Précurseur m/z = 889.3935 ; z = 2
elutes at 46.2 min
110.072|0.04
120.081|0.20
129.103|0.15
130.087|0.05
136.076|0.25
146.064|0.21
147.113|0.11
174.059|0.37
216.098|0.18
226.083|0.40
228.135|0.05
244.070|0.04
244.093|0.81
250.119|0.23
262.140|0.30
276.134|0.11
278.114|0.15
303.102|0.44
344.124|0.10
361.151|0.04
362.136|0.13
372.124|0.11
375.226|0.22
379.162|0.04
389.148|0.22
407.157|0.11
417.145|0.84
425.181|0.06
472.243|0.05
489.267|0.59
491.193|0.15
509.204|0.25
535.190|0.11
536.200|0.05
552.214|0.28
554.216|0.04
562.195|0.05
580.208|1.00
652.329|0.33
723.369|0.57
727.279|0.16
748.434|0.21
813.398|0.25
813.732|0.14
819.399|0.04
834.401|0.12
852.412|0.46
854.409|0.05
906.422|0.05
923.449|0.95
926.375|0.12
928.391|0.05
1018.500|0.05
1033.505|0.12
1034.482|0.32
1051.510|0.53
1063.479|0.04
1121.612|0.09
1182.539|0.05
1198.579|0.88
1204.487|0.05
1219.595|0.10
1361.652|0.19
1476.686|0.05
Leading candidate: (ac)-MENYFQAEAYNLDK (prob. 99%)
Chemical formula: C79H112N18O27S
Precursor mass error: +3.3 ppm
Matched intensity: 84%
Cleavages seen: 13 of 13
Protein's organism: Homo sapiens
Precursor neutral mass: 1776.772 Da
Annotation: immonium F at 120.081 | y1-18 at 129.103 | y1-17 at 130.087 | immonium Y at 136.076 | a1 at 146.064 | y1 at 147.113 | b1 at 174.059 | internal EN-28 at 216.098 | internal EN-18 at 226.083 | internal NL at 228.135 | internal EN at 244.093 | internal NY-28 at 250.119 | y2 at 262.140 | internal FQ at 276.134 | internal NY at 278.114 | b2 at 303.102 | y3 at 375.226 | a3 at 389.148 | internal ENY at 407.157 | b3 at 417.145 | internal NYF at 425.181 | y4-17 at 472.243 | y4 at 489.267 | a4 at 552.214 | b4-18 at 562.195 | b4 at 580.208 | y5 at 652.329 | y6 at 723.369 | b5 at 727.279 | y7-18 at 834.401 | y7 at 852.412 | y8-17 at 906.422 | y8 at 923.449 | b7 at 926.375 | y9-18 at 1033.505 | y9-17 at 1034.482 | y9 at 1051.510 | y10 at 1198.579 | y11 at 1361.652

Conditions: The sample under study is from Homo sapiens. enzyme=trypsin. Method used for fragmentation: HCD.